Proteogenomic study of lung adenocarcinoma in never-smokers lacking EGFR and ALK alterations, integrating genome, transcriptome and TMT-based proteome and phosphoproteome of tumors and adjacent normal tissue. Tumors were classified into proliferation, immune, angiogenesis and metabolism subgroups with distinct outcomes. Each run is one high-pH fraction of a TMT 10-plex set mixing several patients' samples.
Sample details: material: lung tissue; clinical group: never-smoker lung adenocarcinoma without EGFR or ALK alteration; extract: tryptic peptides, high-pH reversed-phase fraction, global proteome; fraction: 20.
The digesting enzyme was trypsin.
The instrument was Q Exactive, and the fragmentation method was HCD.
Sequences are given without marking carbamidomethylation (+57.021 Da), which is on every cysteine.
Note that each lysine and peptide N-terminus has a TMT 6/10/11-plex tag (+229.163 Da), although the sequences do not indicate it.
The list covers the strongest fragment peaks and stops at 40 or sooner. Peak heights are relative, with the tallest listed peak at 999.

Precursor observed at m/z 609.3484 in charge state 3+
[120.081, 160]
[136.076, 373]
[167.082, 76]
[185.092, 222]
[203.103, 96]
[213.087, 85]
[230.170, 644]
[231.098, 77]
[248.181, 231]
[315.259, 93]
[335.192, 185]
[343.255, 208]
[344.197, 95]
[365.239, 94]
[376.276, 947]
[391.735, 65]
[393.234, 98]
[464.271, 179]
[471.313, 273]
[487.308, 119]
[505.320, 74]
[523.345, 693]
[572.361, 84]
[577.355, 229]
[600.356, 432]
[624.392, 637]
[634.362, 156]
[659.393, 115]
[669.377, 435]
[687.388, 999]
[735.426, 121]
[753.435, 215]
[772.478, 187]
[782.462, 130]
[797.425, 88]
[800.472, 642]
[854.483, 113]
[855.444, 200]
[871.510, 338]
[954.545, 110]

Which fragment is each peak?
mz,ion
120.081,imm. F
185.092,internal TT-H2O
203.103,internal TT
213.087,internal TE-H2O
230.170,cleaved tag
231.098,internal TE
315.259,a(1)
343.255,b(1)
376.276,y(1)
471.313,b(2)
523.345,y(2)
572.361,a(3)
600.356,b(3)
624.392,y(3)
659.393,a(4)
669.377,b(4)-H2O
687.388,b(4)
735.426,y(4)-H2O
753.435,y(4)
772.478,a(5)
782.462,b(5)-H2O
800.472,b(5)
854.483,y(5)
871.510,b(6)
954.545,b(7)-H2O

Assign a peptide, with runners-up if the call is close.
LQESLATTETFK - 0.99

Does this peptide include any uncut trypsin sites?
No missed sites.

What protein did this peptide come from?
Long-chain fatty acid transport protein 3 (SLC27A3, Q5K4L6), residues 624 to 635.

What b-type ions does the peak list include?
b1, b2, b3, b4, b5 and b6.